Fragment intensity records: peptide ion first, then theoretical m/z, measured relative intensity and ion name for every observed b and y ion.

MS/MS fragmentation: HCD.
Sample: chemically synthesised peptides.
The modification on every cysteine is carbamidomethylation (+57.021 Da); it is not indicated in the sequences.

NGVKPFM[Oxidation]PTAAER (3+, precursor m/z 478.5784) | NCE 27
172.072	12	b2
175.119	5	y1
271.140	11	b3
304.162	1	y2
322.182	1	b6(2+)
322.672	18	y6(2+)
375.199	7	y3
395.699	4	b7(2+)
396.189	3	y7(2+)
446.236	21	y4
518.250	9	y9(2+)
547.283	9	y5
582.298	13	y10(2+)
631.832	3	y11(2+)
643.356	16	b6
644.336	100	y6
660.342	8	y12(2+)
790.392	5	b7
791.372	4	y7
1035.493	4	y9

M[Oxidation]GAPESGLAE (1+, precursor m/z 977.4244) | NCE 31
205.064	30	b2
219.098	5	y2
276.101	40	b3
373.154	4	b4
476.235	9	y5
502.197	10	b5
589.229	4	b6
646.250	5	b7
702.330	100	y7
759.334	16	b8
773.368	6	y8
830.389	10	y9

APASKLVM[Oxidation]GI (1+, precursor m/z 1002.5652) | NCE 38
169.097	72	b2
240.134	38	b3
327.166	53	b4
336.159	10	y3
455.261	66	b5
568.345	100	b6
667.414	35	b7
676.406	4	y6
763.438	4	y7
814.449	3	b8

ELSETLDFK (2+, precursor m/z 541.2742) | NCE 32
147.113	22	y1
243.134	13	b2
294.181	73	y2
330.166	14	b3
409.208	37	y3
459.209	2	b4
522.292	23	y4
623.340	72	y5
752.383	27	y6
839.415	100	y7
952.499	5	y8

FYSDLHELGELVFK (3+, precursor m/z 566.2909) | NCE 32
147.113	26	y1
294.181	67	y2
311.139	15	b2
393.250	12	y3
398.171	1	b3
506.334	10	y4
513.198	2	b4
536.295	49	y9(2+)
592.837	30	y10(2+)
635.376	3	y5
650.351	9	y11(2+)
692.398	26	y6
693.867	100	y12(2+)
775.398	45	y13(2+)
805.482	27	y7
934.524	37	y8
1071.583	15	y9
1184.667	2	y10
1191.532	2	b10
1299.694	2	y11
1304.616	2	b11
1403.684	2	b12